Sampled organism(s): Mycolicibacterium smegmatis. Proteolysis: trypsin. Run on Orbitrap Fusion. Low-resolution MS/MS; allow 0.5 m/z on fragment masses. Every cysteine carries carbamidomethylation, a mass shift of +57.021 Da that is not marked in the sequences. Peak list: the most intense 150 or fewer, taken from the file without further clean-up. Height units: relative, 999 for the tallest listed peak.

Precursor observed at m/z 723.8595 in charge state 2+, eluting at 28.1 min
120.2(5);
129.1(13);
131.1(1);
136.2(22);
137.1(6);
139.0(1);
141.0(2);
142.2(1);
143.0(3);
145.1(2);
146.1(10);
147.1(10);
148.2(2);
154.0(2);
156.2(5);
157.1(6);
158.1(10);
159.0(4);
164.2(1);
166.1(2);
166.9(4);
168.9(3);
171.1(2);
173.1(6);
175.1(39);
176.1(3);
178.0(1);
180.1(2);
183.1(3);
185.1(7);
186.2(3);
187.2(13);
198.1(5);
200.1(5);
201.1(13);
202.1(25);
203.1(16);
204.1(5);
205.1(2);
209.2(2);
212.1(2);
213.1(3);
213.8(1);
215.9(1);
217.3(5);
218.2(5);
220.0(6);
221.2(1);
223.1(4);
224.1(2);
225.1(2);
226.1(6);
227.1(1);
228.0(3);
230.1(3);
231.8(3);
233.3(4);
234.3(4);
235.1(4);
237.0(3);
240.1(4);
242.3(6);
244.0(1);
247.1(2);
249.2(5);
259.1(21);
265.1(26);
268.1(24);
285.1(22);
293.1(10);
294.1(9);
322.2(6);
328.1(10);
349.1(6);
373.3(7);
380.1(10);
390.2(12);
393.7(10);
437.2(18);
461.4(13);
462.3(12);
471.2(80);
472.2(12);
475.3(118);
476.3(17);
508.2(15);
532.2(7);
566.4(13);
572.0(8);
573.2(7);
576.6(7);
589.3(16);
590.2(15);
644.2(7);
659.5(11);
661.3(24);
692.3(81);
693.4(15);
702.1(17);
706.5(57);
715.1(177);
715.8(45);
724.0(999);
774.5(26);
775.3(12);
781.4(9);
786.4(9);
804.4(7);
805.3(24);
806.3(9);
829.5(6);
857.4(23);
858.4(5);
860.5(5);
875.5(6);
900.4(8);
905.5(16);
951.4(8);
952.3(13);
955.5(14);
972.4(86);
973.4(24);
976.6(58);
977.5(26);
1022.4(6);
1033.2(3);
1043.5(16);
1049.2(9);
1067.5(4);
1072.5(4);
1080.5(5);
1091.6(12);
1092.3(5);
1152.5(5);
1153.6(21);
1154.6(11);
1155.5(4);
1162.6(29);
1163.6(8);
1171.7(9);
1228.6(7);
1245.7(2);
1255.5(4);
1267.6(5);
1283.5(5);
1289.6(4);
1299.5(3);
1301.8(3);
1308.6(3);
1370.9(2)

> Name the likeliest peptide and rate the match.
QRADAMLADAQTR, high

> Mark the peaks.
y1 175.1 | y4 475.3 | y6 661.3 | y7 774.5 | y8 905.5 | y9 976.6 | y10 1091.6 | y11 1162.6 | b2 285.1 | b4 471.2 | b7 786.4 | b8 857.4 | b9 972.4 | b10 1043.5 | y1-H2O 157.1 | y2-NH3 259.1 | b2-NH3 268.1 | b9-NH3 955.5 | b11-H2O 1153.6 | b12-NH3 1255.5 | a8 829.5 | prec-H2O²⁺ 715.1 | b4 isotope 472.2 | y4 isotope 476.3 | y7 isotope 775.3 | b8 isotope 858.4 | b9 isotope 973.4 | y9 isotope 977.5 | y11 isotope 1163.6

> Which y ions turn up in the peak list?
y1, y4, y6, y7, y8, y9, y10 and y11.

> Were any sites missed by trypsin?
1 missed, following R2.

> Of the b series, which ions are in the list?
b2, b4, b7, b8, b9 and b10.